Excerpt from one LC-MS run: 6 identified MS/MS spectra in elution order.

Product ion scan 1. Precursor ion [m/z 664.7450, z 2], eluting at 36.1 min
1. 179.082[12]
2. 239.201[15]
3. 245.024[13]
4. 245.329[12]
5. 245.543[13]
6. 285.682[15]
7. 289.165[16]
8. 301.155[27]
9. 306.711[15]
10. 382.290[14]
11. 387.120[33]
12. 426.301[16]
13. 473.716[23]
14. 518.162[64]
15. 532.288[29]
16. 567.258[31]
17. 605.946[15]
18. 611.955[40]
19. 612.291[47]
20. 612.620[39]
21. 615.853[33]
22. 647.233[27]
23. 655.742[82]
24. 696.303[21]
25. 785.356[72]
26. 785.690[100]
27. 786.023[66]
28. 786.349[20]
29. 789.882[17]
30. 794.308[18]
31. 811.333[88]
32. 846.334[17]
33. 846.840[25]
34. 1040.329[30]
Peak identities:
289.165: y_2
567.258: y_4
696.303: y_5
811.333: y_6
387.120: b_3
518.162: b_4
1040.329: b_8
794.308: y_6-NH3
655.742: p-H2O++
Potential peptides:
1. (fo)-DQDMDEDYNR (prob. 90%)
Formula: C51H73N15O25S; Bond coverage: 5 of 9; Source protein: YLP motif-containing protein 1 (YLPM1, P49750)

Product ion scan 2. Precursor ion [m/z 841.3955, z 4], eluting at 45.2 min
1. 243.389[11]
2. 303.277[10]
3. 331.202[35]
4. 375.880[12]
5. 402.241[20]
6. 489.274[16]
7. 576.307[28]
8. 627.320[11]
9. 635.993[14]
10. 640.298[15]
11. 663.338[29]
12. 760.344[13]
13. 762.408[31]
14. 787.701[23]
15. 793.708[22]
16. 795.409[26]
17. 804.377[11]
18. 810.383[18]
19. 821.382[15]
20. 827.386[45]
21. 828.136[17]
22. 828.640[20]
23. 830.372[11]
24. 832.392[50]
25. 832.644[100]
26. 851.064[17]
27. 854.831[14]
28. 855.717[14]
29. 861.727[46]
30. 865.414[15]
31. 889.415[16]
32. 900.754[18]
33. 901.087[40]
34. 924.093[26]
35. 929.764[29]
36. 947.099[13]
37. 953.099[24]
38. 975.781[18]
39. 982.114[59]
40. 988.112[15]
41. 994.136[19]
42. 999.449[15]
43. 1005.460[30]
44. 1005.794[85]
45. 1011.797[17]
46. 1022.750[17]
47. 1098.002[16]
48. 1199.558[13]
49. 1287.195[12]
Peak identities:
331.202: y_3
402.241: y_4
489.274: y_5
576.307: y_6
663.338: y_7
762.408: y_8
865.414: y_9
1098.002: b_21++
900.754: b_26+++
929.764: b_27+++
901.087: b_26+++ isotope
Potential peptides:
1. EVTSAHTAEETTGNNHSSLDLTTTCVSSSAPSK (prob. 90%)
Formula: C135H220N40O58S; Bond coverage: 8 of 32; Source protein: Forkhead box protein P1 (FOXP1, Q9H334)

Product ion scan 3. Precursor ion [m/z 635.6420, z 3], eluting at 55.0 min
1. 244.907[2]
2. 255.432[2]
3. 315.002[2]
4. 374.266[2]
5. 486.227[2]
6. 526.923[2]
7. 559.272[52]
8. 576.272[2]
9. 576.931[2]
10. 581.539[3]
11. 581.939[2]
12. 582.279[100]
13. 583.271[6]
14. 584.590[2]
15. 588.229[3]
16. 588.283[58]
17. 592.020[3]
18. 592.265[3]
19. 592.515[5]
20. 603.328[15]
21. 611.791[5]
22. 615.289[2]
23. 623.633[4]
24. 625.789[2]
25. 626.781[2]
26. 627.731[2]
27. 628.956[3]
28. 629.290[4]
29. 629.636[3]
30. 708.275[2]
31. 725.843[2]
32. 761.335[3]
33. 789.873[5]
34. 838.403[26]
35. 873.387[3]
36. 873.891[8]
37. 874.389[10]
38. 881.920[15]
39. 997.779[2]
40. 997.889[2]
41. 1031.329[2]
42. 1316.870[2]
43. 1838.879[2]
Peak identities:
486.227: y_4
576.272: y_11++
611.791: y_12++
725.843: y_14++
789.873: y_15++
838.403: y_16++
559.272: y_16+++
881.920: y_17++
588.283: y_17+++
582.279: y_5-NH3
629.636: p-H2O+++
Potential peptides:
1. AASPQDLAGGYTSSLACHR (prob. 90%)
Formula: C79H125N25O28S; Bond coverage: 7 of 18; Source protein: CDK-activating kinase assembly factor MAT1 (MNAT1, P51948)

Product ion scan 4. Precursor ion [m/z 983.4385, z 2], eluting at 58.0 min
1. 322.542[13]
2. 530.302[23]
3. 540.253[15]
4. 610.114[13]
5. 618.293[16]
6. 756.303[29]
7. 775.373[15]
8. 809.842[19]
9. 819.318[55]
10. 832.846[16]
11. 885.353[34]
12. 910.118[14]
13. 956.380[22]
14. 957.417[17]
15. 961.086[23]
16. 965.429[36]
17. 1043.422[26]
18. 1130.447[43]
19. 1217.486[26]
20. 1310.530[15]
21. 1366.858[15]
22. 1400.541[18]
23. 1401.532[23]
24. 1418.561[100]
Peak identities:
756.303: y_6
885.353: y_7
956.380: y_8
1043.422: y_9
1130.447: y_10
1217.486: y_11
1418.561: y_13
809.842: y_15++
1400.541: y_13-H2O
1401.532: y_13-NH3
530.302: b_5-H2O
Potential peptides:
1. SFISISNSSSAENDNYCK (prob. 90%)
Formula: C81H124N22O33S; Bond coverage: 8 of 17; Source protein: Endoribonuclease Dicer (DICER1, Q9UPY3)

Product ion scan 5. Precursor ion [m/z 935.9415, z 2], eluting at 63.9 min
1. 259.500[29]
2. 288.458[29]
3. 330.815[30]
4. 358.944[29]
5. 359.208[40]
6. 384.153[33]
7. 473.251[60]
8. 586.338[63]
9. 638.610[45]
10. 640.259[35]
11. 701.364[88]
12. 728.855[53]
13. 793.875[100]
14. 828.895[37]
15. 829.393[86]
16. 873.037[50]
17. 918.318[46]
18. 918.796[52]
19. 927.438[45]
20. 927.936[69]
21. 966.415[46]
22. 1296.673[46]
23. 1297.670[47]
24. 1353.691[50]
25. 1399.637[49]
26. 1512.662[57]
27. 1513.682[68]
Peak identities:
359.208: y_3
473.251: y_4
586.338: y_5
701.364: y_6
1296.673: y_11
1353.691: y_12
728.855: y_13++
828.895: y_15++
927.438: p-NH3++
927.936: p-NH3++ isotope
1297.670: y_11 isotope
Potential peptides:
1. DVAECGPQQELDLNSPR (prob. 99%)
Formula: C76H123N23O30S; Bond coverage: 8 of 16; Source protein: Mini-chromosome maintenance complex-binding protein (MCMBP, Q9BTE3)

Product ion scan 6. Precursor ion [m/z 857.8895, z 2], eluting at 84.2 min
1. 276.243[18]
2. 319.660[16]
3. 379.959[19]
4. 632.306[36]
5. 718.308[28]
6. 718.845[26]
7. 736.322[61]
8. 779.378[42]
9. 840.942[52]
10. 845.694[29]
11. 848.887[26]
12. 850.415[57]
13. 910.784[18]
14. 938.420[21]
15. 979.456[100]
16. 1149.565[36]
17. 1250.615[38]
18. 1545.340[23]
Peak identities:
632.306: y_5
779.378: y_6
850.415: y_7
979.456: y_8
1149.565: y_10
1250.615: y_11
718.845: y_13++
736.322: b_7
718.308: b_7-H2O
848.887: p-H2O++
Potential peptides:
1. DYGETGIEAFEQEAR (prob. 99%)
Formula: C73H107N19O29; Bond coverage: 7 of 14; Source protein: Metabotropic glutamate receptor 3 (GRM3, Q14832)

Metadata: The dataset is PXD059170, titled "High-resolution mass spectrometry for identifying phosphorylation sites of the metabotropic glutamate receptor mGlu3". Organism: Homo sapiens. Sample conditions: strain: HEK293F; material: purified mGlu3-beta-arrestin1-scFv30 protein complex; genotype: co-expression of FLAG-mGlu3, beta-arrestin1-scFv30 and GRK2; medium: SMM293-TII expression medium; time: 48 h post-transfection; extract: Fe-NTA phosphopeptide enrichment of tryptic digest. The proteins underwent trypsin digestion. Fragmentation: CID; instrument: Orbitrap Fusion.